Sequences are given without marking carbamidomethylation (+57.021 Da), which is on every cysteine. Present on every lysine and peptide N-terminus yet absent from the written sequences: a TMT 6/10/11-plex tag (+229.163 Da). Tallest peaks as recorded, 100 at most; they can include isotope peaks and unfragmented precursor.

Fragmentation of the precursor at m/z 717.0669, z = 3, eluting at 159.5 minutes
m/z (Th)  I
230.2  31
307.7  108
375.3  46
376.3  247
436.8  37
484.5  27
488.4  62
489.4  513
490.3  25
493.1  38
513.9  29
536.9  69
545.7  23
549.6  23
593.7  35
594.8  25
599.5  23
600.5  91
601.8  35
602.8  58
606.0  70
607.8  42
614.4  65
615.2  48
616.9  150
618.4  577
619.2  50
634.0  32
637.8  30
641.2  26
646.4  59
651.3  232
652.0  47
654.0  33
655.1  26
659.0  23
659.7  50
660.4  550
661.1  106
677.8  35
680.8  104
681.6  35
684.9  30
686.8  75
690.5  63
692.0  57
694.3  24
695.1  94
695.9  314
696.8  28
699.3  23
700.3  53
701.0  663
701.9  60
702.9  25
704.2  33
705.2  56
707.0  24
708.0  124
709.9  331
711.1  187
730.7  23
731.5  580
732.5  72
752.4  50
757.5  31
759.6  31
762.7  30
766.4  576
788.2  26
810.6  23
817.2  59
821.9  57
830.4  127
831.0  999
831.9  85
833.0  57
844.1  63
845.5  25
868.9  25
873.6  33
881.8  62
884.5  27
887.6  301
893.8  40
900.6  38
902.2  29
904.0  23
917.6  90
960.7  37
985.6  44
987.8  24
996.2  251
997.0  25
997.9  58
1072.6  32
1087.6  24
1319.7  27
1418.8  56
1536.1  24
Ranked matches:
#1 IRDEELSCSVLELK | secure, 99%
Mods: only the fixed ones
Molecular formula: C87[13C]8H163N21[15N]2O30S
Precursor error: -3.6 ppm
Share of listed intensity explained: 63%
Bond coverage: 11 of 13
Protein match: Serine protease inhibitor A3K (Serpina3k, P05545)
Protein's organism: Rattus norvegicus
Neutral mass: 2148.179 Da
Cleavage: one end was not made by the enzyme
Ion assignments: y1 at 376.3, y2 at 489.4, y3 at 618.4, y4 at 731.5, y6 at 917.6, y13^2+ at 904.0, b3 at 614.4, b3^2+ at 307.7, b5^2+ at 436.8, b6 at 985.6, b7 at 1072.6, b7^2+ at 536.9, b8^2+ at 616.9, b9 at 1319.7, b9^2+ at 660.4, b10 at 1418.8, b10^2+ at 709.9, b11^2+ at 766.4, b12^2+ at 831.0, b13^2+ at 887.6, y3-H2O at 600.5, y10-H2O^2+ at 695.1, b9-H2O^2+ at 651.3, b10-H2O^2+ at 701.0, y2 isotope at 490.3, y4 isotope at 732.5

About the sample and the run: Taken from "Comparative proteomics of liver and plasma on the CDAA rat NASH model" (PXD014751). Species of origin: Rattus norvegicus. Digestion was done with trypsin. How were the spectra acquired? On Orbitrap Fusion Lumos, using CID. Fragment m/z values are accurate only to about 0.5.